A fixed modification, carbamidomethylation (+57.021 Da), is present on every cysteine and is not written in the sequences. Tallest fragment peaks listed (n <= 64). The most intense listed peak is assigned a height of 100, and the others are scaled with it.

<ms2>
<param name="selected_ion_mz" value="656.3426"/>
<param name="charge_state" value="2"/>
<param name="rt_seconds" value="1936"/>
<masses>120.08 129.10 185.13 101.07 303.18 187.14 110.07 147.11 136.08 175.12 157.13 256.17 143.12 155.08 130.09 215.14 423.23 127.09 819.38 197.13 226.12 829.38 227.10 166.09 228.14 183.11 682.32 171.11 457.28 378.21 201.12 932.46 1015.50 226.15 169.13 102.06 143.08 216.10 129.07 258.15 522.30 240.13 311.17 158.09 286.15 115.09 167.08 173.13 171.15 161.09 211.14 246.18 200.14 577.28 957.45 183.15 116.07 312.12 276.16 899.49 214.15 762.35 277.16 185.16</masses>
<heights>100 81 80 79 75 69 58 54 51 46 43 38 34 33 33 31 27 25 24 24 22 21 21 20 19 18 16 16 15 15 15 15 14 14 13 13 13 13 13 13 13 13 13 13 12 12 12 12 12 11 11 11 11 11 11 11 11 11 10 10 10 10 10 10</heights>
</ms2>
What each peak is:
120.08 → Imm-F
185.13 → b2
101.07 → Imm-Q
303.18 → y2
136.08 → Imm-Y
175.12 → y1
157.13 → a2
256.17 → b3
829.38 → y6
682.32 → y5
158.09 → y1-NH3
286.15 → y2-NH3
957.45 → y7
Putative peptide: IAAVQFTYDQR (prob. 99%)
Mods: none; Molecular formula: C59H90N16O18; Mass error: +6.7 ppm; Explained intensity: 37%; Bond coverage: 7 of 10; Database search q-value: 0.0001; Observed mass: 1310.671 Da; Residues whose order the peaks leave open: I1-A2, T7-D9

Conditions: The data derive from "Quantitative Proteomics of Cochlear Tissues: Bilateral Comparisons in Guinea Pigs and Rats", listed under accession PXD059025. The study covers Rattus norvegicus and Cavia porcellus. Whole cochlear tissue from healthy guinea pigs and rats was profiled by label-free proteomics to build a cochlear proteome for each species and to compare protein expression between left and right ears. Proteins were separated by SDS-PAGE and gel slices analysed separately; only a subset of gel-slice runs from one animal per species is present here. Digestion: trypsin. Mass spectrometer Q Exactive, fragmentation HCD.